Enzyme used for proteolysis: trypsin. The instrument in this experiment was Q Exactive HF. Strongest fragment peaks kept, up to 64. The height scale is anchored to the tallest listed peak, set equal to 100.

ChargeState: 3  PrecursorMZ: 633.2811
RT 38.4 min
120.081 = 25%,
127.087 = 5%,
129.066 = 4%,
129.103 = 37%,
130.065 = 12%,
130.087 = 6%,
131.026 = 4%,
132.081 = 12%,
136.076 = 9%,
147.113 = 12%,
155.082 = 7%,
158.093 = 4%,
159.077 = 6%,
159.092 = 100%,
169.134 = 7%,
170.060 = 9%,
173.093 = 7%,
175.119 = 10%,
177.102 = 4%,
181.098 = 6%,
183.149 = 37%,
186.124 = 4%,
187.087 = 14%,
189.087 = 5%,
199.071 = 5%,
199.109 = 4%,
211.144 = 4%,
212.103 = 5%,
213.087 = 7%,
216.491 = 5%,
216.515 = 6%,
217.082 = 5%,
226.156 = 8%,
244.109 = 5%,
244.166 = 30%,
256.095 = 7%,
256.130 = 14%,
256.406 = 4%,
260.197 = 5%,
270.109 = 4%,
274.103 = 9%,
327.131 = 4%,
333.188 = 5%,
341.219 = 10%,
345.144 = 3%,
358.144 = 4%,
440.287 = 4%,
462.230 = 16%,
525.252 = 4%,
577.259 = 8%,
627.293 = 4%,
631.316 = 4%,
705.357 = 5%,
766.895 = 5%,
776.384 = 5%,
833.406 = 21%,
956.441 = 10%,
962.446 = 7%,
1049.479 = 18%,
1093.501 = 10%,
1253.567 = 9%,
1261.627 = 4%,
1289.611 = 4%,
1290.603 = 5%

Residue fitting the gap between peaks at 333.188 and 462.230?
A gap of 129.042 fits glutamate (E), residue mass 129.043.

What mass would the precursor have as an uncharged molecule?
The expression (m/z − 1.00728) × 3 evaluates to 1896.821 Da.

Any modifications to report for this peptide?
Nope.

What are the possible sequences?
GGWGDTAGFSEGAKDEASR (confident, 99%)

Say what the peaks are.
- F immonium, 120.081
- y1-17, 158.093
- W immonium, 159.092
- y1, 175.119
- int GDT-18, 256.095
- int GDT, 274.103
- y3, 333.188
- b4, 358.144
- y4, 462.230
- y10^2, 525.252
- y5, 577.259
- y12^2, 627.293
- y6, 705.357
- y7, 776.384
- y8, 833.406
- y9, 962.446
- y10, 1049.479
- y12, 1253.567

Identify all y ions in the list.
y1, y3, y4, y5, y6, y7, y8, y9, y10 and y12.